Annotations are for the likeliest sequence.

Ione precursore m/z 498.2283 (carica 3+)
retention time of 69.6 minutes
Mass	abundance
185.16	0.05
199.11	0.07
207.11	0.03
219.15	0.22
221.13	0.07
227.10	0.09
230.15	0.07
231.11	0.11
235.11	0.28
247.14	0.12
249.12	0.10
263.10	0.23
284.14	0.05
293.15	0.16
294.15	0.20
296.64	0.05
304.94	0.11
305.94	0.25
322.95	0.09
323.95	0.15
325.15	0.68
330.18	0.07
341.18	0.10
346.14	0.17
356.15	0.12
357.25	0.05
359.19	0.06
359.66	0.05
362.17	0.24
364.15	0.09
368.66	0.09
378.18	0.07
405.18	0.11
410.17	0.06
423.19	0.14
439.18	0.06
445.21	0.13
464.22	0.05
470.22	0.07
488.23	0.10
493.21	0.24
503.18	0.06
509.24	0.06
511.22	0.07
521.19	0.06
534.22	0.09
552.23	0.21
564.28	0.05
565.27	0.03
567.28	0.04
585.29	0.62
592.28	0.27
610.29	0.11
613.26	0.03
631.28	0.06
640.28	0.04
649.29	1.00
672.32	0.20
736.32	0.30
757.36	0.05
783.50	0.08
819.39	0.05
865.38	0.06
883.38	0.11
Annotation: y2 +M[+15.9949]K (294.15) | y3 +E (423.19) | y4 +E (552.23) | y5 +P (649.29) | y5^2 (325.15) | y6 +S (736.32) | y6^2 (368.66) | y7 +F (883.38) | b2 +VF (247.14) | b3 +D (362.17) | b4 +F (509.24) | b5 +T (610.29) | b6 +F (757.36) | y2-CH4SO (230.15) | y3-CH4SO (359.19) | y3-H2O (405.18) | y4-CH4SO (488.23) | y4-H2O (534.22) | y5-CH4SO (585.29) | y5-H2O (631.28) | y5-CH4SO^2 (293.15) | y6-CH4SO (672.32) | y6-H2O^2 (359.66) | y7-H2O (865.38) | b5-H2O (592.28) | a2 (219.15) | internal PE-CO (199.11) | internal FS-CO (207.11) | internal FT-CO (221.13) | internal PE (227.10) | internal FT-H2O (231.11) | internal FS (235.11) | internal FT (249.12) | internal FD (263.10) | internal DFT-H2O (346.14) | internal PEE (356.15) | internal DFT (364.15) | internal FDF (410.17) | internal PEEM[+15.9949] (503.18) | internal FDFT (511.22)
First choice: VFDFTFSPEEM[+15.9949]K
Est. probability: 99%
Chemical formula: C69H97N13O22S; Mass error: +2.6 ppm; Cleavages seen: 9 of 11; From protein: Aldo-keto reductase family 1 member A1 (AKR1A1, P14550); Protein positions: 276-287; Protein's organism: Homo sapiens; Neutral mass: 1491.663 Da; Stretches of unproven order: V1-F2, M11-K12

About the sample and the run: The sample originates from Homo sapiens. Proteins were proteolysed with trypsin. Acquired with HCD fragmentation.